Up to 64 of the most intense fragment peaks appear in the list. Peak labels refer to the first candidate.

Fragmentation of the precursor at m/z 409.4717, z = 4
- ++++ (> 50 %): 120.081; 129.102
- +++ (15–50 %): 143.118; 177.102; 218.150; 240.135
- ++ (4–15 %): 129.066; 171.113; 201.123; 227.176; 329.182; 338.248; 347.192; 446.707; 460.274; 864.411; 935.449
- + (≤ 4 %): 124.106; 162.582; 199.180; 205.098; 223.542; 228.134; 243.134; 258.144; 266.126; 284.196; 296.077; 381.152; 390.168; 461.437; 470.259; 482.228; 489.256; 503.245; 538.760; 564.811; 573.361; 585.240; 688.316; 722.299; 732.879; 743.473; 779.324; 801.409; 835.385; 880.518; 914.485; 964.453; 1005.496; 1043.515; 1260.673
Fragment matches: imm. F at 120.081; y2 at 218.150; internal GF-CO at 177.102; a2 at 143.118; internal EK-H2O at 240.135; b2 at 171.113; y3 at 347.192; y4 at 460.274; internal AG at 129.066; y3-H2O at 329.182; y2-NH3 at 201.123; b8^2+ at 446.707; internal LL at 227.176; y8 at 880.518; y11 at 1260.673; internal GF at 205.098; y13^2+ at 732.879; y5 at 573.361; b3 at 228.134; internal EK at 258.144; internal LL-CO at 199.180; internal LE at 243.134; y7 at 743.473; internal DQH at 381.152; y10-NH3^2+ at 564.811; internal GLL at 284.196; internal QH at 266.126
Sequence: VAGFDQHHGLLLEKA (prob. 0.99)
Formula: C74H115N21O21
Matched intensity: 65%
Bonds covered: 9 of 14
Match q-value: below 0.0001
Source protein: Putative nucleic-acid-binding protein (NVIE_020320, A0A060HI82)
Organism: Nitrososphaera viennensis
Residues whose order the peaks leave open: V1-A2, D5-H7, G9-L10, K14-A15

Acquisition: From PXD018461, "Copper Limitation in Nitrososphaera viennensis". The sample under study is from Nitrososphaera viennensis EN76. The sample: strain: EN76; material: cells; treatment: copper limitation (TETA chelator); time: 13 days; extract: TRIzol protein extract. The sample was digested using trypsin. Analysis was carried out on Q Exactive Plus. The software merged each recognised isotope cluster into one peak at charge 1.